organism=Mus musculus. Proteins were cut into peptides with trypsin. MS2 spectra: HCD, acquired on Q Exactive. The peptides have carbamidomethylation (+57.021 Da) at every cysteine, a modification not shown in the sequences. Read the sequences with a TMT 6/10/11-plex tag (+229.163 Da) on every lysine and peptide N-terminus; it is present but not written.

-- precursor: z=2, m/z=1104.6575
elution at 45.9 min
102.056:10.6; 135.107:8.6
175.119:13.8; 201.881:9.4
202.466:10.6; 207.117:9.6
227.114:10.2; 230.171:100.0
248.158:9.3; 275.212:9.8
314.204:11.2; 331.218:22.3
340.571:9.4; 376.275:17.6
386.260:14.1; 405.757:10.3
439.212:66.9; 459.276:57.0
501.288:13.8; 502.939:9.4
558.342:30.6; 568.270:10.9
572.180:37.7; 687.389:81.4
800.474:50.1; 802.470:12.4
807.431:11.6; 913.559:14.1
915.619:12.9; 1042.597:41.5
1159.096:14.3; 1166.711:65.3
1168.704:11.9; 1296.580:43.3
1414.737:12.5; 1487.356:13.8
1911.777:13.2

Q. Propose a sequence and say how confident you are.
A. TQVELLEPPTPELKR, probability 0.99

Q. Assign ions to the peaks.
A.
102.06 → imm(E)
175.12 → y(1)
230.17 → tag ion
331.22 → b(1)
459.28 → b(2)
558.34 → b(3)
687.39 → b(4)
800.47 → b(5)
913.56 → b(6)
1042.60 → b(7)
1166.71 → y(8)

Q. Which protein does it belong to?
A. Glycogen [starch] synthase, muscle (Gys1, Q9Z1E4), residues 75 to 89.

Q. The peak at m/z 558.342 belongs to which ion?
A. m/z 558.342 corresponds to b(3), i.e. the first 3 residues (TQV), charge 1+.

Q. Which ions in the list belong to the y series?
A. y1 and y8.